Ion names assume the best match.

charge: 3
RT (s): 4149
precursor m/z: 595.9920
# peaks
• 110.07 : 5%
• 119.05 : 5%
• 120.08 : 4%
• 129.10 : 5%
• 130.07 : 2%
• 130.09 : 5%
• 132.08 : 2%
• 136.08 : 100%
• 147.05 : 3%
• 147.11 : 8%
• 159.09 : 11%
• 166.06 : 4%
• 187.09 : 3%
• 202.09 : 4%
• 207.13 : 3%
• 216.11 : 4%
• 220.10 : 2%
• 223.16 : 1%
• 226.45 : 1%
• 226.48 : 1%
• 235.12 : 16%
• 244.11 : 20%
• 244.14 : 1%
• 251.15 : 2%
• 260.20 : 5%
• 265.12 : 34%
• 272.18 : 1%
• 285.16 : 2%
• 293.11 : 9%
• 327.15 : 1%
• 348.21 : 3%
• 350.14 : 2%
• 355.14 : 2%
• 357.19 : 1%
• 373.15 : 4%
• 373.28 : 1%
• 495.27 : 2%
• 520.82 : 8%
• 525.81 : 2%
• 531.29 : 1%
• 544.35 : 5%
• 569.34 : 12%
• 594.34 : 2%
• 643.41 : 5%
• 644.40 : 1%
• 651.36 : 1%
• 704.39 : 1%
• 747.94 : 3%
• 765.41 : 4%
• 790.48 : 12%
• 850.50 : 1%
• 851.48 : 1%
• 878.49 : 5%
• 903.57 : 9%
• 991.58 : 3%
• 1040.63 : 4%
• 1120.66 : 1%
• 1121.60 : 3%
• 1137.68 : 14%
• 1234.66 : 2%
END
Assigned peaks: 147.11 y1 | 260.20 y2 | 373.28 y3 | 544.35 y5 | 643.41 y6 | 790.48 y7 | 903.57 y8 | 1040.63 y9 | 520.82 y9(2+) | 1137.68 y10 | 569.34 y10(2+) | 293.11 b2 | 350.14 b3 | 129.10 y1-H2O | 130.09 y1-NH3 | 1120.66 y10-NH3 | 265.12 a2 | 207.13 internal-PH-CO | 216.11 internal-GW-CO | 223.16 internal-HL-CO | 235.12 internal-PH | 244.11 internal-GW | 251.15 internal-HL | 285.16 internal-GNL | 348.21 internal-LPH | 355.14 internal-EGW-H2O | 357.19 internal-GWL | 373.15 internal-EGW | 495.27 internal-PHLF | 594.34 internal-PHLFV | 651.36 internal-PHLFVG | 110.07 immonium H | 120.08 immonium F | 136.08 immonium Y | 159.09 immonium W
Possible peptides:
* YEGWLPHLFVGNLLK (99%)
Mods: none
Explained intensity: 85%
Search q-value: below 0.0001
Precursor neutral mass: 1784.954 Da
Stretches of unproven order: Y1-E2, W4-L5, G11-N12

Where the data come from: Cleaved with trypsin. The fragmentation method was HCD.